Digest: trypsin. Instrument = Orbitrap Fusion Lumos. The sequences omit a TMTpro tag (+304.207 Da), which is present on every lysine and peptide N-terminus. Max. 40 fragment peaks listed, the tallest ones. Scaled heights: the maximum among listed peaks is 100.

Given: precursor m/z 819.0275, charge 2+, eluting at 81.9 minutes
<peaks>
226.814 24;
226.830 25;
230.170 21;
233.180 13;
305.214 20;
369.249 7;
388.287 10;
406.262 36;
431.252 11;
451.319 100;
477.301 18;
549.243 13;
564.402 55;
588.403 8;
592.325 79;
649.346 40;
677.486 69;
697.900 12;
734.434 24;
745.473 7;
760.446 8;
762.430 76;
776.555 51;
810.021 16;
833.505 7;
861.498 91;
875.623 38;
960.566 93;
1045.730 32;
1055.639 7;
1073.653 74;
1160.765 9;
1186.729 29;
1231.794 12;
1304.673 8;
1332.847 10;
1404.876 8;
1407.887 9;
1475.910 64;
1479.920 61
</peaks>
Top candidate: TAN(deam)GIVVLIK (confident)
Theoretical neutral mass: 1636.0420 Da
Precursor error: -1.0 ppm
Explained intensity: 76%
Backbone bonds with an ion: 9 of 9
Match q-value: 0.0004
Taxon: Bdellovibrio bacteriovorus
Assigned peaks: 305.214 tag ion, 369.249 internal-GIVV, 406.262 b1, 451.319 y1, 477.301 b2, 564.402 y2, 592.325 b3, 649.346 b4, 677.486 y3, 734.434 a5, 762.430 b5, 776.555 y4, 810.021 parent-H2O++, 833.505 a6, 861.498 b6, 875.623 y5, 960.566 b7, 1045.730 y7, 1055.639 b8-H2O, 1073.653 b8, 1160.765 y8, 1186.729 b9, 1231.794 y9